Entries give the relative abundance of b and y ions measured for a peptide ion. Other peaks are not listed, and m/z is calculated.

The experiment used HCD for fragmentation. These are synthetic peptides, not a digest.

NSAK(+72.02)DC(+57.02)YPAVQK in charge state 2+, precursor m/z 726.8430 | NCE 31
```text
147.113;270 = y1+
202.082;613 = b2+
273.119;277 = b3+
275.171;405 = y2+
374.240;249 = y3+
445.277;95 = y4+
473.235;130 = b4+
542.330;1000 = y5+
588.262;58 = b5+
669.822;13 = y11++
705.393;236 = y6+
748.293;4 = b6+
980.451;42 = y8+
```

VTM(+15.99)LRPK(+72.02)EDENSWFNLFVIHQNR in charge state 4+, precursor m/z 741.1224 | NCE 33
```text
175.119;193 = y1+
201.123;443 = b2+
277.643;169 = y4++
289.162;150 = y2+
334.185;126 = y5++
383.720;121 = y6++
417.220;380 = y3+
457.254;187 = y7++
513.796;95 = y8++
554.279;897 = y4+
570.817;154 = y9++
617.344;133 = b5+
644.352;280 = y10++
667.363;810 = y5+
737.391;148 = y11++
744.854;84 = b12++
766.432;810 = y6+
780.907;141 = y12++
913.500;1000 = y7+
914.513;541 = b7+
1026.584;251 = y8+
1043.555;85 = b8+
1140.627;448 = y9+
1158.582;88 = b9+
1287.696;283 = y10+
```

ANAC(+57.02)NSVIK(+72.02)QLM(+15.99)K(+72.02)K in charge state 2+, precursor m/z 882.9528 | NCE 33
```text
147.113;511 = y1+
186.087;796 = b2+
257.124;721 = b3+
347.229;471 = y2+
494.264;409 = y3+
607.348;461 = y4+
735.407;412 = y5+
935.523;775 = y6+
1048.607;1000 = y7+
1147.676;307 = y8+
1234.708;425 = y9+
```

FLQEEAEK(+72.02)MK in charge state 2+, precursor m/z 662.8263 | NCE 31
```text
147.113;800 = y1+
261.160;585 = b2+
278.153;334 = y2+
389.218;232 = b3+
478.269;392 = y3+
518.261;37 = b4+
524.253;407 = b8++
589.292;250 = y9++
607.312;490 = y4+
647.304;20 = b5+
678.349;646 = y5+
718.341;47 = b6+
807.392;571 = y6+
936.434;1000 = y7+
1064.493;442 = y8+
```